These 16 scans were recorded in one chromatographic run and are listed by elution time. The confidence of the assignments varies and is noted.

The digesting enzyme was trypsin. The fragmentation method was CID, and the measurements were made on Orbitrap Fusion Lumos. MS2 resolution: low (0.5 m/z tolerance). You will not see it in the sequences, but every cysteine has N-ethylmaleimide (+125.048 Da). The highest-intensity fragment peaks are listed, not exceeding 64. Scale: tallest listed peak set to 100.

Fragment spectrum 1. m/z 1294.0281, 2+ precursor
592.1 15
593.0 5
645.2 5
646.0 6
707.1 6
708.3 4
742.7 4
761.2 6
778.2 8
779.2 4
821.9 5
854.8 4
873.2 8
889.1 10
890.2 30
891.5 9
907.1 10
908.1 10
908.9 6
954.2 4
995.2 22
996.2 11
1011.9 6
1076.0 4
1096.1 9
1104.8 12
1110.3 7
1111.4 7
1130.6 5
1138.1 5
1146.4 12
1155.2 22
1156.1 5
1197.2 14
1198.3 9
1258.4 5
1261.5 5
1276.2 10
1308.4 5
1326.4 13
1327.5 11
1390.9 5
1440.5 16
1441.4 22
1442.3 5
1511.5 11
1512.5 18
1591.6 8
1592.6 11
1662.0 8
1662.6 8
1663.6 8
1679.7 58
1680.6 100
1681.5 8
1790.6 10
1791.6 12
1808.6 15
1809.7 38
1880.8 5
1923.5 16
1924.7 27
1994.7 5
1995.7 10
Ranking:
1. YNTGQVDEPAANESDSSNDSSENR at M+1 | 0.90
2. YNTGQVDEPAAN[+0.9840]ESDSSNDSSENR | 0.10
Deamidation and a 13C precursor both add about 1 Da.
Identified fragments, taking the likeliest candidate: y5 (592.1), y6 (707.1), y9 (995.2), y10 (1110.3), y11 (1197.2), y12 (1326.4), y13 (1440.5), y14 (1511.5), y16 (1679.7), y17 (1808.6), y18 (1923.5), y19^2 (1011.9), y20^2 (1076.0), y21^2 (1104.8), y22^2 (1155.2), b7 (778.2), b8 (907.1), b11 (1146.4), b15 (1591.6), b19 (1994.7), y12-H2O (1308.4), y16-NH3 (1662.6), y17-H2O (1790.6), b6-H2O (645.2), b6-NH3 (646.0), b7-NH3 (761.2), b8-H2O (889.1), b8-NH3 (890.2), y5 isotope (593.0), b7 isotope (779.2), y9 isotope (996.2), y11 isotope (1198.3), y12 isotope (1327.5), y16-NH3 isotope (1663.6), y17-H2O isotope (1791.6)

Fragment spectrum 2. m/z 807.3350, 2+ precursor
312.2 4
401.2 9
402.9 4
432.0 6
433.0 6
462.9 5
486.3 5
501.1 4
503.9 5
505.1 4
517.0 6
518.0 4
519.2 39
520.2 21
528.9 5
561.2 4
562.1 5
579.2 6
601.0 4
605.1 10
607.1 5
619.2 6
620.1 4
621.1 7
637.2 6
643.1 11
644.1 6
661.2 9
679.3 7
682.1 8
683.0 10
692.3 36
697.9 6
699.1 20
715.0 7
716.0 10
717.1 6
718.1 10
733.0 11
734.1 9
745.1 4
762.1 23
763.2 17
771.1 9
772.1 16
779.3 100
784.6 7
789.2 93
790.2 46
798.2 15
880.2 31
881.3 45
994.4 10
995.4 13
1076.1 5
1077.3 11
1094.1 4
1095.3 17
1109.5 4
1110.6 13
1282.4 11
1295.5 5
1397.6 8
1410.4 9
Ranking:
1. SEDGDDNPTYSLDGK at M+1 | 0.70
2. SEDGDDN[+0.9840]PTYSLDGK | 0.30
Deamidation and a 13C precursor both add about 1 Da.
Identified fragments, taking the likeliest candidate: y4 (432.0), y5 (519.2), y6 (682.1), y8 (880.2), y9 (994.4), y10 (1109.5), y13^2 (699.1), b5 (503.9), b6 (619.2), b7 (733.0), b10 (1094.1), y5-H2O (501.1), b6-H2O (601.0), b7-H2O (715.0), b7-NH3 (716.0), b10-H2O (1076.1), b10-NH3 (1077.3), b7-NH3 isotope (717.1)

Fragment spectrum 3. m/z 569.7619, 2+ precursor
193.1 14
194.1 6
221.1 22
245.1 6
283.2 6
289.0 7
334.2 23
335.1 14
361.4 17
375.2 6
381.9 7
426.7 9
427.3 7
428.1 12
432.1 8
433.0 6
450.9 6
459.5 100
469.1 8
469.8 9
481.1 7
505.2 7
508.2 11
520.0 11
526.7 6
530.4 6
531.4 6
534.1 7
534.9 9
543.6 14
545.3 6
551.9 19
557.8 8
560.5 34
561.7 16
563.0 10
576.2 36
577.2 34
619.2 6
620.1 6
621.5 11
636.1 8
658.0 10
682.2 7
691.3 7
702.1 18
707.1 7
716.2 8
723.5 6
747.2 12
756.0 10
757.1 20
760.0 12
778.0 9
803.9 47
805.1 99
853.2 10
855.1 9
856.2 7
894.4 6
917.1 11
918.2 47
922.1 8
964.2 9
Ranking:
1. GYLCGSAWR at M+1 | 0.98
Identified fragments: y3 (432.1), y5 (576.2), y6 (803.9), y7 (917.1), y7^2 (459.5), b2 (221.1), b3 (334.2), b5 (619.2), a2 (193.1), parent-H2O^2 (560.5)

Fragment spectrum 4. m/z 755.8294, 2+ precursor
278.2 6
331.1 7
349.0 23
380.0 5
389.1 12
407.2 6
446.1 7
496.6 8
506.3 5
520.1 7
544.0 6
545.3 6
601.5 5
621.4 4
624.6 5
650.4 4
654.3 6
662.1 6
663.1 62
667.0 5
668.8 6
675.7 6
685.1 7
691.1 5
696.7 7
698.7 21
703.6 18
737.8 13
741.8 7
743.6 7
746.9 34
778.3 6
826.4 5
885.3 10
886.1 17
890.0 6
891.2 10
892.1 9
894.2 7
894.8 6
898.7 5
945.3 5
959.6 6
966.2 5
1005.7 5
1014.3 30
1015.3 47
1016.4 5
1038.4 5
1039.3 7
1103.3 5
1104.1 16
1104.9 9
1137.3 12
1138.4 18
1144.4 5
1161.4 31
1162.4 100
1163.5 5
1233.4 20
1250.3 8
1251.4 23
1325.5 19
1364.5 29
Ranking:
1. NAYFECIHEMK at M+1 | 0.99
Identified fragments: y2 (278.2), y3 (407.2), y4 (544.0), y6 (885.3), y7 (1014.3), y8 (1161.4), y9^2 (663.1), y10^2 (698.7), b3 (349.0), b7 (966.2), b8 (1103.3), y3-H2O (389.1), y8-NH3 (1144.4), b3-H2O (331.1)

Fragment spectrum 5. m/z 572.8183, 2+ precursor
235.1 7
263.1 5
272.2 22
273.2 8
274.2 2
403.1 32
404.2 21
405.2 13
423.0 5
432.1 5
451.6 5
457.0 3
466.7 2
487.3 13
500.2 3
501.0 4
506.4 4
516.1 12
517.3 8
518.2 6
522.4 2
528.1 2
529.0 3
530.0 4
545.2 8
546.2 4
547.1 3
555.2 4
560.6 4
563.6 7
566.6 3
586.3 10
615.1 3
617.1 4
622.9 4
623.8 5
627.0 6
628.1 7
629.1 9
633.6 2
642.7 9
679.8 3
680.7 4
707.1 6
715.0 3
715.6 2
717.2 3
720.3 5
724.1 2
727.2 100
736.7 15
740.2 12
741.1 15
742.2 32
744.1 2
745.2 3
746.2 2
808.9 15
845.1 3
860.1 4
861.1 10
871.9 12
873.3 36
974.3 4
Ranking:
1. GLIDEVIMPR at M+2 | 0.90
Identified fragments: y2 (272.2), y3 (403.1), y4 (516.1), b5 (528.1), b7 (740.2), y6-NH3 (727.2)

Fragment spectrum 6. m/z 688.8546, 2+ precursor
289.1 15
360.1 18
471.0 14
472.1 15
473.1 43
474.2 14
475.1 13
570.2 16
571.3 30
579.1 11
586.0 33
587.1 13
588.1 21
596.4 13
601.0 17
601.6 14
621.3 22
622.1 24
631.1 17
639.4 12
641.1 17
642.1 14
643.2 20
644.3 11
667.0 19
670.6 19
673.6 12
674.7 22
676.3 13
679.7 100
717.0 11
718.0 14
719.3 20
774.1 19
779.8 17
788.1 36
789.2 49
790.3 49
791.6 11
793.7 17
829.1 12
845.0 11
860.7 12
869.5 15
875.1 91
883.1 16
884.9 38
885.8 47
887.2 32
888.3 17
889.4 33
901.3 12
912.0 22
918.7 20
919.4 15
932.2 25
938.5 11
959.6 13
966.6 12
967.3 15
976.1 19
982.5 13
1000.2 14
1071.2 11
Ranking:
1. QNNMVAMILAGGR at M+2 | 0.85
2. QN[+0.9840]NMVAMILAGGR at M+1 | 0.10
3. QNN[+0.9840]MVAMILAGGR at M+1 | 0.05
Deamidation and a 13C precursor both add about 1 Da.
Identified fragments, taking the likeliest candidate: y3 (289.1), y4 (360.1), y5 (473.1), y6 (586.0), y7 (717.0), y8 (788.1), y9 (887.2), b7 (789.2), b4-NH3 (471.0), b6-NH3 (641.1), parent-NH3^2 (679.7), y5 isotope (474.2), y9 isotope (888.3)

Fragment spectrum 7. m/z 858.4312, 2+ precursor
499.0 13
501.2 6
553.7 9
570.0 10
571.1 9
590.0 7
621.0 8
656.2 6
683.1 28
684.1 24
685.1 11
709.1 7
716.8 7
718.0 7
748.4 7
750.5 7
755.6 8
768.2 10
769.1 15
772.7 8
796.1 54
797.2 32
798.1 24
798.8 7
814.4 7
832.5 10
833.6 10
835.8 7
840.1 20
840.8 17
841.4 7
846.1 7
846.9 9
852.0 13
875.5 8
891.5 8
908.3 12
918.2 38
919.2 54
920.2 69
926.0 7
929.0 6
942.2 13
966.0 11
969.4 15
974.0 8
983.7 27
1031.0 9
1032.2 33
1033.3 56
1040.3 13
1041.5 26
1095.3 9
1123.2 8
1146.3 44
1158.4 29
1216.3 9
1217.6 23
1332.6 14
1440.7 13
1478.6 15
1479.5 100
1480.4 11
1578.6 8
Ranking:
1. HVFDAIIPAEMVDEK at M+2 | 0.40
2. PFYM[+15.9949]SRKNTVEATR | 0.05
The fragments do not clearly separate these candidates.
Identified fragments, taking the likeliest candidate: y5 (621.0), y8 (918.2), b4 (499.0), b5 (570.0), b6 (683.1), b7 (796.1), a7 (768.2), b7 isotope (797.2)

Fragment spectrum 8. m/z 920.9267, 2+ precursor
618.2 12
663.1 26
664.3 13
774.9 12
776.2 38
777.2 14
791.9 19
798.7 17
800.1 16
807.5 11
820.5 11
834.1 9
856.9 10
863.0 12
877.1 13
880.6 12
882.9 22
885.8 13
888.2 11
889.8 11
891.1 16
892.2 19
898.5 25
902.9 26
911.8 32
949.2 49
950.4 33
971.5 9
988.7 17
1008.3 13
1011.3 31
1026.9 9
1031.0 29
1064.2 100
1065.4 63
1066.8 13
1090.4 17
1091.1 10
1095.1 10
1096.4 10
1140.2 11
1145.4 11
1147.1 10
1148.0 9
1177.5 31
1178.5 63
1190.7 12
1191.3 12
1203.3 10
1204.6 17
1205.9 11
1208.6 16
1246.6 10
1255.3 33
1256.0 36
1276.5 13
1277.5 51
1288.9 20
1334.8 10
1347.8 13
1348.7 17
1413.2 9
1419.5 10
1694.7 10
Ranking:
1. YEEAAVLDPICN[+0.9840]SYK | 0.50
2. YEEAAVLDPICNSYK at M+1 | 0.20
Deamidation and a 13C precursor both add about 1 Da.
Identified fragments, taking the likeliest candidate: y7 (950.4), y8 (1065.4), y9 (1178.5), y10 (1277.5), y11 (1348.7), y12 (1419.5), y13^2 (774.9), b6 (663.1), b7 (776.2), b14 (1694.7), parent-H2O^2 (911.8), b6 isotope (664.3), b7 isotope (777.2)

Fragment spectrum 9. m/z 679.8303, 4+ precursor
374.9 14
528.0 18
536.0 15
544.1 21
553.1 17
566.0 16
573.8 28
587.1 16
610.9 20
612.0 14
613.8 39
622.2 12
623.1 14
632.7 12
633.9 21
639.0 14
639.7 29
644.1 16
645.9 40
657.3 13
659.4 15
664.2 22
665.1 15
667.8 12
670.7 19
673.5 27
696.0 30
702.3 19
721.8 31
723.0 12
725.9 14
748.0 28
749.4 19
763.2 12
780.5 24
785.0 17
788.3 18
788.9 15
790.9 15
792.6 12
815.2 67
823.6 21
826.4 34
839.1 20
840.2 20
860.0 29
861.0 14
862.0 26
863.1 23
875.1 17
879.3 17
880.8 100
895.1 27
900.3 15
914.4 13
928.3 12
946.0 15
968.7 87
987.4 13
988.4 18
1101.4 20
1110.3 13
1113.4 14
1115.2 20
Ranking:
1. HTANEVKPDFWLMGEVIHGDYTR at M+1 | 0.99
Identified fragments: y5 (610.9), y6 (748.0), y11^2 (639.0), y12^2 (696.0), y13^2 (788.9), y15^3 (613.8), y16^2 (968.7), y16^3 (645.9), y18^3 (721.8), y21^3 (826.4), b5 (553.1), b7-NH3 (763.2), b5-NH3 or y4-H2O (536.0)

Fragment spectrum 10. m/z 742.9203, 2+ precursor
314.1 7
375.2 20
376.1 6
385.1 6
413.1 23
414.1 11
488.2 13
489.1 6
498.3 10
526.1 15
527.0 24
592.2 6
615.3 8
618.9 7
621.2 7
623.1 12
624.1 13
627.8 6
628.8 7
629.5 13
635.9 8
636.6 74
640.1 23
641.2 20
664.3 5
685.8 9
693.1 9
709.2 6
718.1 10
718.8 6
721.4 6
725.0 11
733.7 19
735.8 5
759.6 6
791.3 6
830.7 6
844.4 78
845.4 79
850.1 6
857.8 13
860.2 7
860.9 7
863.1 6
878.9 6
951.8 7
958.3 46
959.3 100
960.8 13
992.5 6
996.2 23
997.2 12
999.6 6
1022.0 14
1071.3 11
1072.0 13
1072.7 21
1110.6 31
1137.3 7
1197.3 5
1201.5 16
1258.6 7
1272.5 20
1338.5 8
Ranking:
1. VIAEIN[+0.9840]PQMLSLR | 0.50
2. VIAEINPQMLSLR at M+1 | 0.35
Deamidation and a 13C precursor both add about 1 Da.
Identified fragments, taking the likeliest candidate: y3 (375.2), y4 (488.2), y7 (844.4), y8 (959.3), y9 (1072.7), y10 (1201.5), y11 (1272.5), y11^2 (636.6), y12^2 (693.1), b4 (413.1), b5 (526.1), b10 (1110.6), b7-NH3 (721.4), a4 (385.1), a5 (498.3), parent-H2O^2 (733.7), y3 isotope (376.1)

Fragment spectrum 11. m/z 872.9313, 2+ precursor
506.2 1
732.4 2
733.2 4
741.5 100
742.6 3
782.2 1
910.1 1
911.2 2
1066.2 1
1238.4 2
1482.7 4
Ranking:
1. YVPFGNGVQFEMVTR at M+1 | 0.90
Identified fragments: y4 (506.2), y6 (782.2), y13^2 (741.5), b11 (1238.4)

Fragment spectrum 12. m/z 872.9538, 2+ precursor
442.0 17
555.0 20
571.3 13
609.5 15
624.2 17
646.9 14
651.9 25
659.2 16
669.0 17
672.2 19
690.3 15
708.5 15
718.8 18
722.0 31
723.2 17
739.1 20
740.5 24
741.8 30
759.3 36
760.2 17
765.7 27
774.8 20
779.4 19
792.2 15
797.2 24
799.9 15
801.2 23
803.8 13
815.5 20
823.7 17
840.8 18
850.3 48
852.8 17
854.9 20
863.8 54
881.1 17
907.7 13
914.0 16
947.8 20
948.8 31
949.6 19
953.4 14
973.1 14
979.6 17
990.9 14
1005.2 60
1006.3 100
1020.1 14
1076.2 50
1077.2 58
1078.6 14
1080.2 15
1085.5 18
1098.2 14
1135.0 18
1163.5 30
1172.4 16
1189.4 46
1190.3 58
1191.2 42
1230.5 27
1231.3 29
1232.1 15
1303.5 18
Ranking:
1. VDNLIIAGGMTYTFTK at M+1 | 0.99
Identified fragments: y5 (659.2), y9 (1005.2), y10 (1076.2), y11 (1189.4), b4 (442.0), b5 (555.0), b7 (739.1), b12-NH3 (1231.3), b12-NH3 isotope (1232.1)

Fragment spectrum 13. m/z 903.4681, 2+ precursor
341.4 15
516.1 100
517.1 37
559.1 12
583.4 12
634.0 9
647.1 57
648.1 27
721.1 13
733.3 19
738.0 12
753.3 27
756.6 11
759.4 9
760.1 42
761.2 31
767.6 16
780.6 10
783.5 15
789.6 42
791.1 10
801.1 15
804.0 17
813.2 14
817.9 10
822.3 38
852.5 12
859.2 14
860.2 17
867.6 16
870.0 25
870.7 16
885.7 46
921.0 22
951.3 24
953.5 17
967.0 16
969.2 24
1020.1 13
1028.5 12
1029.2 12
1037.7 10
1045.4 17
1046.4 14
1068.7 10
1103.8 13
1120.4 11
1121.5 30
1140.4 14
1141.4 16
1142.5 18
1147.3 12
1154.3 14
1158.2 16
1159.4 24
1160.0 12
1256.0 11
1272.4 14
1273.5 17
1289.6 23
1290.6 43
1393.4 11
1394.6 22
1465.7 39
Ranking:
1. NLLAGNDTFVLMPTGGGK at M+1 | 0.60
2. NLLAGN[+0.9840]DTFVLMPTGGGK | 0.30
Deamidation and a 13C precursor both add about 1 Da.
Identified fragments, taking the likeliest candidate: y6 (516.1), y7 (647.1), y8 (760.1), y9 (859.2), y14 (1393.4), y16^2 (789.6), b6 (583.4), b10 (1045.4), b12 (1289.6), b11-H2O (1140.4), b11-NH3 (1141.4), b12-NH3 (1272.4), y6 isotope (517.1), y7 isotope (648.1), b10 isotope (1046.4)

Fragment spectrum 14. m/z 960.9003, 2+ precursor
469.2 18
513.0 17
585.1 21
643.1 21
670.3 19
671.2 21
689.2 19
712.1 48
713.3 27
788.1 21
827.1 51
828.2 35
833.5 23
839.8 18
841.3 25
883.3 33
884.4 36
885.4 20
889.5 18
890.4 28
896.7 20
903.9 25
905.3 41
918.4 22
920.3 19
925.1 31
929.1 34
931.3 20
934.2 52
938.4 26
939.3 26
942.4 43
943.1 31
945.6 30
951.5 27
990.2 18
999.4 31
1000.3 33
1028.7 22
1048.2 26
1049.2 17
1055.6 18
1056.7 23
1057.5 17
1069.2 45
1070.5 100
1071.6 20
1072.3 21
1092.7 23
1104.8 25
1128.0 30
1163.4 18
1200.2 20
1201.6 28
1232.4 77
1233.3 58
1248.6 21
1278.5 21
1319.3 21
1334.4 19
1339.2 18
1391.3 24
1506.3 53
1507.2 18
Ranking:
1. WCDGTYLEDQDFFR at M+1 | 0.75
Identified fragments: y3 (469.2), y5 (712.1), y6 (827.1), y8 (1069.2), y9 (1232.4), b10-NH3 (1319.3), parent-H2O^2 (951.5), y5 isotope (713.3), y9 isotope (1233.3)

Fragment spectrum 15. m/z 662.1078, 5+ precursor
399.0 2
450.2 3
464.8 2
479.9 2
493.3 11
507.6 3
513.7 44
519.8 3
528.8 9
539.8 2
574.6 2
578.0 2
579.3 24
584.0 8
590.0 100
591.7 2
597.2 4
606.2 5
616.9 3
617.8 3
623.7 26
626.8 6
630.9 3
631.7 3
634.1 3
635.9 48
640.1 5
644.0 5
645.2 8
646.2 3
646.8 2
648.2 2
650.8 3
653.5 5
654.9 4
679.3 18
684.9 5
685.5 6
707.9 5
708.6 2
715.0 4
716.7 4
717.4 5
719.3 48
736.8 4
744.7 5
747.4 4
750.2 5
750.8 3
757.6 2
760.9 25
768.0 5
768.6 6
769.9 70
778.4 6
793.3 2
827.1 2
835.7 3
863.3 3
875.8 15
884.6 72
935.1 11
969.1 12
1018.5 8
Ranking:
1. DGSFHHTCGGSLITPDWVLTAGHCISTSR at M+1 | 0.90
Identified fragments: y4 (450.2), y8^2 (493.3), y9^2 (528.8), y10^2 (579.3), y11^2 (635.9), y15^2 (884.6), y15^3 (590.0), y16^2 (935.1), y16^3 (623.7), b13^2 (719.3), b14^2 (769.9), b14^3 (513.7), b17^2 (969.1), b18^2 (1018.5), b18^3 (679.3), b14-H2O^2 (760.9)

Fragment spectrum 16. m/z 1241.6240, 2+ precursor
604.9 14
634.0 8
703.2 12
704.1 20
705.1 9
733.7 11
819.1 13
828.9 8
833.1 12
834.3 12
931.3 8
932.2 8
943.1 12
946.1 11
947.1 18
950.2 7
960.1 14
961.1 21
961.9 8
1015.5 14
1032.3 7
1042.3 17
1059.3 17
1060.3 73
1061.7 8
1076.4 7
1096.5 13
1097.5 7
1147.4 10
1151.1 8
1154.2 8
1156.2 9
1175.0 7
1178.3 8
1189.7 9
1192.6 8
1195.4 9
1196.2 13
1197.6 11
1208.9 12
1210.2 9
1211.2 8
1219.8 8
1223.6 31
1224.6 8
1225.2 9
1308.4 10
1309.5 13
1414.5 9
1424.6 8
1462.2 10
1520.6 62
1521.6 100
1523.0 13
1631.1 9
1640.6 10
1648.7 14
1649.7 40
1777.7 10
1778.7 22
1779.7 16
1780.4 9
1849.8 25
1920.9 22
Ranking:
1. AVEVYAAEKPDLVFMDITMPNK at M+1 | 0.90
2. AVEVYAAEKPDLVFMDITMPN[+0.9840]K | 0.05
Deamidation and a 13C precursor both add about 1 Da.
Identified fragments, taking the likeliest candidate: y6 (703.2), y9 (1096.5), y10 (1195.4), y11 (1308.4), y13 (1520.6), y14 (1648.7), y15 (1777.7), y20^2 (1156.2), b7 (704.1), b8 (833.1), b16 (1778.7), y8-H2O (931.3), y8-NH3 (932.2), y10-NH3 (1178.3), b7 isotope (705.1), y9 isotope (1097.5), b16 isotope (1779.7)